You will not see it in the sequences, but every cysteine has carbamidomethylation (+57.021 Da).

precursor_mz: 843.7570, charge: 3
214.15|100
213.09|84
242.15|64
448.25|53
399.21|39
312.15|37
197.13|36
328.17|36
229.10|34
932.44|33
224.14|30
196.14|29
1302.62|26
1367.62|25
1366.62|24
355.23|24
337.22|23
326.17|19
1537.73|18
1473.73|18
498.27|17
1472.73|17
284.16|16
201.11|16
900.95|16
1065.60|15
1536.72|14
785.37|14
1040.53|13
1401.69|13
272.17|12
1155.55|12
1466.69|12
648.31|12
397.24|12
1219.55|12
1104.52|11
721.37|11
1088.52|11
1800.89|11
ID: QILPDVPMVAVFDTAFHQTM[Oxidation]PR (high, 90%)
Modifications: oxidation on M20 | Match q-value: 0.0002 | Source protein: Acetate kinase (ackA, O52594) | Protein positions: 136-157 | Organism: Acetivibrio thermocellus | Precursor neutral mass: 2528.249 Da | Residues the ladder does not order: Q1-I2, P4-V9, A10-V11, T14-A15, Q18-M20, P21-R22
Fragment annotation:
214.15	a2
242.15	b2
399.21	internal-PMVA
312.15	internal-PDV
328.17	internal-VPM
932.44	y7
224.14	b2-H2O
1302.62	y11-CH4SO
1367.62	y11 isotope
1366.62	y11
355.23	b3
337.22	b3-H2O
326.17	internal-LPD
1537.73	y13 isotope
1473.73	y13-CH4SO isotope
498.27	internal-PMVAV
1472.73	y13-CH4SO
1536.72	y13
785.37	y6
1040.53	y9-CH4SO
1401.69	y12-CH4SO
272.17	y2
1155.55	y10-CH4SO
648.31	y5
1219.55	y10
1104.52	y9
721.37	y6-CH4SO

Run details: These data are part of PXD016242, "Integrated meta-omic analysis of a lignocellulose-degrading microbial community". Conditions of this sample: organism: SEM1b microbial consortium (Ruminiclostridium thermocellum, Coprothermobacter proteolyticus, Methanothermobacter thermautotrophicus and others); material: cells from culture; medium: spruce cellulose medium; time: 18 h. Proteolytic enzyme: trypsin. These are HCD spectra acquired on Q Exactive.